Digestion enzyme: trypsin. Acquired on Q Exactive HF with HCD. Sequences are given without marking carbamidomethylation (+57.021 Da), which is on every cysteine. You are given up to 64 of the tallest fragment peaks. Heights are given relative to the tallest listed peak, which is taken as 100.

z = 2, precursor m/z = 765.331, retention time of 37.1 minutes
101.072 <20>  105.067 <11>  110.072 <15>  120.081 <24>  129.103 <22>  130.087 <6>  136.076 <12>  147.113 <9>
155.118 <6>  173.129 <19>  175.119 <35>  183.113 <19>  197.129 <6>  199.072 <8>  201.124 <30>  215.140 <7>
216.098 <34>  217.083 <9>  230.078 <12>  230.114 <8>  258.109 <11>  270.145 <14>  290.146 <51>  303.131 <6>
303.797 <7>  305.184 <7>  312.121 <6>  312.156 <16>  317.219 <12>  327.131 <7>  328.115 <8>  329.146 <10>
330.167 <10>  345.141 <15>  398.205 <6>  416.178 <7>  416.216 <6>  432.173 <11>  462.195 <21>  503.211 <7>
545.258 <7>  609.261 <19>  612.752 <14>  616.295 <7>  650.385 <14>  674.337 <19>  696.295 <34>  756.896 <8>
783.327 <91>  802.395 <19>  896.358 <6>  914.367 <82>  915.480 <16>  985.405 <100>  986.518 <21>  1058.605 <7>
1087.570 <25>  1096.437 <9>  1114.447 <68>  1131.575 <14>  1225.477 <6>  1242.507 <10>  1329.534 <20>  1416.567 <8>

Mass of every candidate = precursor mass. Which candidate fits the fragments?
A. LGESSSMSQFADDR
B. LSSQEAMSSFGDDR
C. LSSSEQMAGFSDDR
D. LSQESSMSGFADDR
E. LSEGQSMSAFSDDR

B. b and y ions matched in the spectrum: 3 for A, 16 for B, 7 for C, 7 for D and 6 for E.

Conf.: 0.99
Interpreted peaks: 175.119 is y1; 290.146 is y2; 462.195 is y4; 609.261 is y5; 696.295 is y6; 783.327 is y7; 914.367 is y8; 985.405 is y9; 1114.447 is y10; 1242.507 is y11; 1329.534 is y12; 1416.567 is y13; 201.124 is b2; 416.216 is b4; 545.258 is b5; 616.295 is b6; 896.358 is y8-18; 1096.437 is y10-18; 1225.477 is y11-17; 612.752 is y11-18^2; 183.113 is b2-18; 270.145 is b3-18; 398.205 is b4-18; 173.129 is a2; 216.098 is int SQ; 230.114 is int QE-28; 258.109 is int QE; 303.131 is int SSQ; 327.131 is int SQE-18; 329.146 is int QEA; 345.141 is int SQE; 416.178 is int SQEA; 432.173 is int SSQE; 101.072 is Q immonium; 120.081 is F immonium